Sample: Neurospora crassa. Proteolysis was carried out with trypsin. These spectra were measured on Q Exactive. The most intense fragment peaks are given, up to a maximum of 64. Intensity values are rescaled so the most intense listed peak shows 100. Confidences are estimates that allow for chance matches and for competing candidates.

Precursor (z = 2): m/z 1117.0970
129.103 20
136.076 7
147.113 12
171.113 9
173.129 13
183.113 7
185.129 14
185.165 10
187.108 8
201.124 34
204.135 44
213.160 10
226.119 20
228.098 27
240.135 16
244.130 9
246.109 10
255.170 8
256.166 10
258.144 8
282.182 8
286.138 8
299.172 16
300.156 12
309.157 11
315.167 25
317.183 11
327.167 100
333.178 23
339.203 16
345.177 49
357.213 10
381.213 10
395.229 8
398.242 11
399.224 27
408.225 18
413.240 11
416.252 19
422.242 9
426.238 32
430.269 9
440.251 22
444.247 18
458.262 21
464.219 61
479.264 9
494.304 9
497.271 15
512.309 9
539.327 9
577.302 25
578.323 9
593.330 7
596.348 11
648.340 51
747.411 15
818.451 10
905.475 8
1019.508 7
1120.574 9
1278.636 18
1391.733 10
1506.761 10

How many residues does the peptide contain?
Peptide length = 23 residues.

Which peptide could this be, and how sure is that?
1) VTGSVIGIDLGTTNSAVAIMEGK | 0.99

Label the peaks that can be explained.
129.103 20 y1-H2O
136.076 7 ?
147.113 12 y1
171.113 9 int IG
173.129 13 a2
183.113 7 b2-H2O
185.129 14 int AI
185.165 10 int VI-CO
187.108 8 y2-NH3
201.124 34 b2
204.135 44 y2
213.160 10 int VI
226.119 20 int GSV-H2O
228.098 27 int TGS-H2O
240.135 16 b3-H2O
244.130 9 int GSV
246.109 10 int TGS
255.170 8 ?
256.166 10 ?
258.144 8 b3
282.182 8 ?
286.138 8 int GID
299.172 16 ?
300.156 12 ?
309.157 11 ?
315.167 25 y3-H2O
317.183 11 a4
327.167 100 b4-H2O
333.178 23 y3
339.203 16 ?
345.177 49 b4
357.213 10 int GSVI
381.213 10 ?
395.229 8 ?
398.242 11 ?
399.224 27 int IGID
408.225 18 ?
413.240 11 ?
416.252 19 a5
422.242 9 ?
426.238 32 b5-H2O
430.269 9 ?
440.251 22 ?
444.247 18 b5
458.262 21 ?
464.219 61 y4
479.264 9 ?
494.304 9 ?
497.271 15 ?
512.309 9 ?
539.327 9 b6-H2O
577.302 25 y5
578.323 9 ?
593.330 7 ?
596.348 11 b7-H2O
648.340 51 y6
747.411 15 y7
818.451 10 y8
905.475 8 y9
1019.508 7 y10
1120.574 9 y11
1278.636 18 y13
1391.733 10 y14
1506.761 10 y15